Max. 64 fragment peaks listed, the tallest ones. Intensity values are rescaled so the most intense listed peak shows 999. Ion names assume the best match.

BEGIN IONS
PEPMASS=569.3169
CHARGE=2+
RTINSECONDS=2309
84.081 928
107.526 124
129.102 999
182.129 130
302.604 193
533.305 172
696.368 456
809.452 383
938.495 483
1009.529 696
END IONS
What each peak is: 533.305 (y5) | 696.368 (y6) | 809.452 (y7) | 938.495 (y8) | 1009.529 (y9) | 182.129 (b2-H2O) | 84.081 (imm K-NH3)
Suggested sequence: KAELYALSSR, confident, 99%
Modifications: none; Chemical formula: C50H84N14O16; Calculated monoisotopic mass: 1136.6190 Da; Explained intensity: 71%; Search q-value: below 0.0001; Order taken from the database: A6-R10

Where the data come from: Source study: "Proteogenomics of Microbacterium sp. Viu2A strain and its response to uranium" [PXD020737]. Taxon: Microbacterium sp. Sample details: strain: Viu2A. Proteins were digested with trypsin. The instrument in this experiment was Q Exactive HF.